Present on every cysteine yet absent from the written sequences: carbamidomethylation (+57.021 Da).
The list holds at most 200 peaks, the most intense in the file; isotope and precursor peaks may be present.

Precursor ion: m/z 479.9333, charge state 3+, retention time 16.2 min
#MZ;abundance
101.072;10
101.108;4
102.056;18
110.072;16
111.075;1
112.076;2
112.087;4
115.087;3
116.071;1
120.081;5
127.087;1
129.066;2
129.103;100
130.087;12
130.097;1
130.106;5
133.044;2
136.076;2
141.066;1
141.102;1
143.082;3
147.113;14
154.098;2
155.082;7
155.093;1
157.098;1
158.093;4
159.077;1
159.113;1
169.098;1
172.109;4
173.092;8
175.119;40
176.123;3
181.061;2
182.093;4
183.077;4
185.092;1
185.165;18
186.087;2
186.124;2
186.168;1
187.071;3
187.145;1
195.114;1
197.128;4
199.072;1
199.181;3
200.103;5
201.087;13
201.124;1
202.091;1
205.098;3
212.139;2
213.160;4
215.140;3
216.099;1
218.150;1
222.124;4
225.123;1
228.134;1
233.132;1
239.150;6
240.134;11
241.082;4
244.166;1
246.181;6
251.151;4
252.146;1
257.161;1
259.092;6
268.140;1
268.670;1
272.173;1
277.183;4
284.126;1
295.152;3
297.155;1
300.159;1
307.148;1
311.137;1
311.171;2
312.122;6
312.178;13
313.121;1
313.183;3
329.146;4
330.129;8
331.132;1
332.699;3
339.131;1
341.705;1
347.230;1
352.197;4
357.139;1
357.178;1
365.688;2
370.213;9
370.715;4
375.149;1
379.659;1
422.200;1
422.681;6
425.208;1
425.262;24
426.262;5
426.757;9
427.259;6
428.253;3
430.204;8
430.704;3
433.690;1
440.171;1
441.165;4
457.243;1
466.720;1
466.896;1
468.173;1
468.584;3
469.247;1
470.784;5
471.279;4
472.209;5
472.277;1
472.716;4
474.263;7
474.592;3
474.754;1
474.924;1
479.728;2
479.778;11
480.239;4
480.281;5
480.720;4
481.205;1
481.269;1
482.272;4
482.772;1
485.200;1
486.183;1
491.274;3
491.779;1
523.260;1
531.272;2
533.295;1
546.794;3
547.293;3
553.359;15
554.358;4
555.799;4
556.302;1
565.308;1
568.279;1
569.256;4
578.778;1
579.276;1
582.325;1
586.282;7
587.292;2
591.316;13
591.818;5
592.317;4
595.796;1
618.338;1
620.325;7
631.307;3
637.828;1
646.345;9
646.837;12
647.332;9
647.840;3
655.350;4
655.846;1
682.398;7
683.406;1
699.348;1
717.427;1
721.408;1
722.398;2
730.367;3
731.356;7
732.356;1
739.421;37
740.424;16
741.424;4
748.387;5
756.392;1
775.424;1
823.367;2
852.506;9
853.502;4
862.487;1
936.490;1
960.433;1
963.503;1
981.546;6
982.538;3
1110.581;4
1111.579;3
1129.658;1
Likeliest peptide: KQAEEIGEKLHR
Confidence: near certain, 99%
Other possibilities: n/a
Chemical formula: C61H104N20O20 | Monoisotopic mass: 1436.7736 Da | Intensity explained: 54% | Protein: Plectin (PLEC, Q15149) | Residues: 2545-2556 | Residues whose order the peaks leave open: none
Peaks accounted for:
y(1) 175.119
y(2) 312.178
y(3) 425.262
y(4) 553.359
y(4)(2+) 277.183
y(5) 682.398
y(5)(2+) 341.705
y(6) 739.421
y(6)(2+) 370.213
y(7) 852.506
y(7)(2+) 426.757
y(8) 981.546
y(8)(2+) 491.274
y(9) 1110.581
y(9)(2+) 555.799
y(10)(2+) 591.316
y(11)(2+) 655.350
b(2) 257.161
b(4) 457.243
b(5) 586.282
b(7) 756.392
y(1)-NH3 158.093
y(2)-NH3 295.152
y(4)-NH3(2+) 268.670
y(5)-H2O(2+) 332.699
y(6)-H2O 721.408
y(6)-NH3 722.398
y(8)-H2O(2+) 482.272
y(9)-H2O(2+) 546.794
y(9)-NH3(2+) 547.293
y(11)-H2O(2+) 646.345
y(11)-NH3(2+) 646.837
b(2)-H2O 239.150
b(2)-NH3 240.134
b(2)-H2O(2+) 120.081
b(3)-NH3 311.171
b(5)-H2O 568.279
b(5)-NH3 569.256
a(1) 101.108
precursor-NH3(3+) 474.263
internal-GE-CO 159.077
internal-QA-CO 172.109
internal-AE-CO 173.092
internal-AE-H2O 183.077
internal-GE 187.071
internal-QA 200.103
internal-AE 201.087
internal-EE-H2O 241.082
internal-LH 251.151
internal-EE 259.092
internal-QAE-H2O 311.137
internal-AEE-H2O 312.122
internal-QAE 329.146
internal-AEE 330.129
internal-IGEK 428.253
imm Q 101.072
imm E 102.056
imm H 110.072
imm R-NH3 112.087
imm H iso1 111.075
y(1) iso1 176.123
internal-AE iso1 202.091
y(2) iso1 313.183
internal-AEE iso1 331.132
y(6)(2+) iso1 370.715
y(3) iso1 426.262
y(7)(2+) iso1 427.259
y(8)-H2O(2+) iso1 482.772
y(8)(2+) iso1 491.779
y(4) iso1 554.358
y(9)(2+) iso1 556.302
y(10)(2+) iso1 591.818
y(10)(2+) iso2 592.317
y(11)(2+) iso1 655.846
y(5) iso1 683.406
y(6) iso1 740.424
y(6) iso2 741.424
y(7) iso1 853.502
y(9) iso1 1111.579

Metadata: The sample originates from Homo sapiens. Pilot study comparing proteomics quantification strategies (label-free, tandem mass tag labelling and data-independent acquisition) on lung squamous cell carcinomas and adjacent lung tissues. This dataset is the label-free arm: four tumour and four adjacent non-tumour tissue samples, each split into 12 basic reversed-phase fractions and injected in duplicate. Sample conditions: material: lung tissue; clinical group: lung squamous cell carcinoma tumor; method: label-free LC-MS/MS, Q Exactive, basic reversed-phase fractionation; fraction: bRPLC fraction 02. The digestion used trypsin. Acquired with HCD fragmentation.